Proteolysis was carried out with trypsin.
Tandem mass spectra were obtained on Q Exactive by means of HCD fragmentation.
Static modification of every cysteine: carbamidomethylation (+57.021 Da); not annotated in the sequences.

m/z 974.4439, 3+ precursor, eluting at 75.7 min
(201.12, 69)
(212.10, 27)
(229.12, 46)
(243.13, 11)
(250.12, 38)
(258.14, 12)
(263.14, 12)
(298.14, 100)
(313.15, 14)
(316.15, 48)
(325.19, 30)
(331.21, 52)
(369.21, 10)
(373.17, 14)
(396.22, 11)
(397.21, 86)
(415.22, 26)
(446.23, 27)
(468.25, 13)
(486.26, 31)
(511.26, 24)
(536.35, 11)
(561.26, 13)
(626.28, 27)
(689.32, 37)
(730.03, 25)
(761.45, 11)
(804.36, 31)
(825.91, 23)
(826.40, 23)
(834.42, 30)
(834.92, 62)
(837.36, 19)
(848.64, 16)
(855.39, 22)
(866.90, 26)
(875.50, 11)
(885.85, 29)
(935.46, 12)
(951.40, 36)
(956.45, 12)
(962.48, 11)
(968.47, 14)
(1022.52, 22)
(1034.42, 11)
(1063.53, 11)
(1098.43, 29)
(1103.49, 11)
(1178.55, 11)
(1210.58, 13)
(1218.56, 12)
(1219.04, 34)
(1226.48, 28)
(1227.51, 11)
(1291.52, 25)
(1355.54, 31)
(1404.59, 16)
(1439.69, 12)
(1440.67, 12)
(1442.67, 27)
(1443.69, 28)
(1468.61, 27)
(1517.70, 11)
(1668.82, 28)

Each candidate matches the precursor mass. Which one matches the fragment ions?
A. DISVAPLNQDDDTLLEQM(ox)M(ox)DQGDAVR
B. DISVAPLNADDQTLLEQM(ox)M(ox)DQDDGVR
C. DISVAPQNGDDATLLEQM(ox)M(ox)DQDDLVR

Answer: B (DISVAPLNADDQTLLEQM(ox)M(ox)DQDDGVR).

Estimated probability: 99%
Peak labels:
201.12,a2
229.12,b2
243.13,int LE
258.14,int SVA
298.14,b3-18
316.15,b3
325.19,int PLN
331.21,y3
396.22,int APLN
397.21,b4-18
415.22,b4
446.23,y4
468.25,b5-18
486.26,b5
511.26,int PLNAD
561.26,y5
626.28,int PLNADD
689.32,y6
804.36,y7
951.40,y8
1034.42,y9-64
1098.43,y9
1226.48,y10
1291.52,y11-64
1355.54,y11
1468.61,y12
1517.70,y13-64